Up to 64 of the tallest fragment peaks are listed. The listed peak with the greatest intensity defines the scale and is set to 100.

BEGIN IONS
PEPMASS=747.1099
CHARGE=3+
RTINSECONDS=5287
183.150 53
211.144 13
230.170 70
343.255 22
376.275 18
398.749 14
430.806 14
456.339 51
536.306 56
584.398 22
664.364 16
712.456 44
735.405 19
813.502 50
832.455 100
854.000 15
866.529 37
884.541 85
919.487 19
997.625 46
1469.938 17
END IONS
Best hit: [+229.1629]-ILQQTALPLLSPAQC[+57.0215]K[+229.1629]
Estimated probability: 99%
PTMs: a TMT 6/10/11-plex tag on the N-terminus, carbamidomethylation on C15 and a TMT 6/10/11-plex tag on K16 | Elemental formula: C95[13C]8H177N23[15N]2O27S | Calculated monoisotopic mass: 2238.3176 Da | Explained intensity: 92% | Backbone bonds with an ion: 13 of 15 | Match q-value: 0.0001 | From protein: chymotrypsin (ctrl, Q66HW9) | Residues: 169-184 | Taxon: Danio rerio
Annotation: 183.150 internal LP-CO, 211.144 internal LP, 230.170 whole tag, 343.255 b1, 376.275 y1, 456.339 b2, 536.306 y2, 584.398 b3, 664.364 y3, 712.456 b4, 735.405 y4, 813.502 b5, 832.455 y5, 866.529 b6-H2O, 884.541 b6, 919.487 y6, 997.625 b7

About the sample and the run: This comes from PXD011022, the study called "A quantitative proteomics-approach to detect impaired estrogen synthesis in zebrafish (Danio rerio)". In terms of species, the sample is from Danio rerio. The sample: material: liver; time: 21 days exposure. Protein cleavage by trypsin. The measurements were made on Q Exactive.